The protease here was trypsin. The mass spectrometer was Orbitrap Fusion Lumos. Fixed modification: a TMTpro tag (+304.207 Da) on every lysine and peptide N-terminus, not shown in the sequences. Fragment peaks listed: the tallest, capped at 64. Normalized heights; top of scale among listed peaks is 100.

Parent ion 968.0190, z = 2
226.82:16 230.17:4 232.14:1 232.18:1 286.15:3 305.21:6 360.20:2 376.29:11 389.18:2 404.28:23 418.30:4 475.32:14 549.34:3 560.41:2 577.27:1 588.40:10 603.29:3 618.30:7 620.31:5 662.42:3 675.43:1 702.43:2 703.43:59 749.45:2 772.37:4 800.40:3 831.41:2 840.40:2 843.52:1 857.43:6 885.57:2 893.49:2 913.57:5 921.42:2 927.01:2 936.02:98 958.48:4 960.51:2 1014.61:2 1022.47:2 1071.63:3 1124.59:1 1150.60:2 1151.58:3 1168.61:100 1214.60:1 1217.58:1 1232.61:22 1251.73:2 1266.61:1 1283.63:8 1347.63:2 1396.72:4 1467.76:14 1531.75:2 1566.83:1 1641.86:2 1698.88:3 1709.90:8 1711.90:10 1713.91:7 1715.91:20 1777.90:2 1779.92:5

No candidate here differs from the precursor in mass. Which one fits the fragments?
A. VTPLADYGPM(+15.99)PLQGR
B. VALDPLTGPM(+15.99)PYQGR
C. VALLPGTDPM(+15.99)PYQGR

B
b and y ions with a match: 4 for A, 15 for B and 9 for C.

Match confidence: 99%
Peak annotations:
y11-64: 1168.61
parent-64(2+): 936.02
b4: 703.43
b1: 404.28
y11: 1232.61
y14-64: 1467.76
b2: 475.32
a1: 376.29
b3: 588.40
y12-64: 1283.63
y8-64: 857.43
tag ion: 305.21
y5: 620.31
b6: 913.57
y13-64: 1396.72
y7-64: 800.40
y5-17: 603.29
b8: 1071.63
b7: 1014.61
y14: 1531.75
y12: 1347.63
y8: 921.42
y3: 360.20
y9: 1022.47
a3: 560.41
b10-64: 1251.73
a6: 885.57
int. PYQ: 389.18
a4: 675.43
y2: 232.14
y11-18: 1214.60